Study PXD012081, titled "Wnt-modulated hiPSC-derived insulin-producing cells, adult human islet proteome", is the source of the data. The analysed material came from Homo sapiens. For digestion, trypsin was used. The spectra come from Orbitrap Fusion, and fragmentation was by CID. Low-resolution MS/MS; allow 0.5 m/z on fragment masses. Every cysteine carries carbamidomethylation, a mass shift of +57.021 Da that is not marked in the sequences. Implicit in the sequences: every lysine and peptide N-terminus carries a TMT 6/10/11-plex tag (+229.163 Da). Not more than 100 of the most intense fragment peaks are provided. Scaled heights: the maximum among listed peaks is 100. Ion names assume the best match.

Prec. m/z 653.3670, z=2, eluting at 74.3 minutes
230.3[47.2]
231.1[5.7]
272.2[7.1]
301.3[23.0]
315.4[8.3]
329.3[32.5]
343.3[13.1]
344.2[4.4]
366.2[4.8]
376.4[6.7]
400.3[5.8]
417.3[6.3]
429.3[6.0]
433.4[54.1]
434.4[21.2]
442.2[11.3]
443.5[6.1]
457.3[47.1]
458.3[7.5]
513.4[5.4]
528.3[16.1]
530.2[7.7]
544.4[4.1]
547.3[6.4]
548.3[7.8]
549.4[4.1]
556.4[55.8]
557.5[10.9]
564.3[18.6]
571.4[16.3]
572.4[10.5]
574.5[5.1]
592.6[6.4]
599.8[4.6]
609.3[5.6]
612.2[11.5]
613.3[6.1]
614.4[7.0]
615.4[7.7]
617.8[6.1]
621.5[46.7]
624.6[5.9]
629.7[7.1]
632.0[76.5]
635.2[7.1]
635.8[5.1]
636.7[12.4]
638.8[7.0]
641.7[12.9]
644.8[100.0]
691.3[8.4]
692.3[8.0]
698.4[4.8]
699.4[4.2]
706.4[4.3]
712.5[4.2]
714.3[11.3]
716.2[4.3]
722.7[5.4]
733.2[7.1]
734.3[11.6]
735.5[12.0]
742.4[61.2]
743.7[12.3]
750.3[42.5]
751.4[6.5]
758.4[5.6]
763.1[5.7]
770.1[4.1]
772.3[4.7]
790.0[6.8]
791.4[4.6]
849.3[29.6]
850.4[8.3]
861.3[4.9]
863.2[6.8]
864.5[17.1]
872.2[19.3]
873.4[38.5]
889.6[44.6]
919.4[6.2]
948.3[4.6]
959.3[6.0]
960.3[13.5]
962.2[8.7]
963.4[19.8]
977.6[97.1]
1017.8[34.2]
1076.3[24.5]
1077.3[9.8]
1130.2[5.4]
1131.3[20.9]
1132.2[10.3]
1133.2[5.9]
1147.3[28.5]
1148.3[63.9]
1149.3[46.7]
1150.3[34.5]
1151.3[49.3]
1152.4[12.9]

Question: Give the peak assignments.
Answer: 417.3 y3+ +QNR, 564.3 y4+ +F, 750.3 y5+ +W, 849.3 y6+ +V, 977.6 y7+ +Q, 329.3 b1+ +V, 457.3 b2+ +Q, 556.4 b3+ +V, 742.4 b4+ +W, 889.6 b5+ +F, 1017.8 b6+ +Q, 272.2 y2-NH3+, 547.3 y4-NH3+, 301.3 a1+, 429.3 a2+, 528.3 a3+, 644.8 p-H2O++, 458.3 b2+ M+1, 557.5 b3+ M+1, 751.4 y5+ M+1, 850.4 y6+ M+1

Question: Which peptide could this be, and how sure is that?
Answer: VQVWFQNR [almost certain]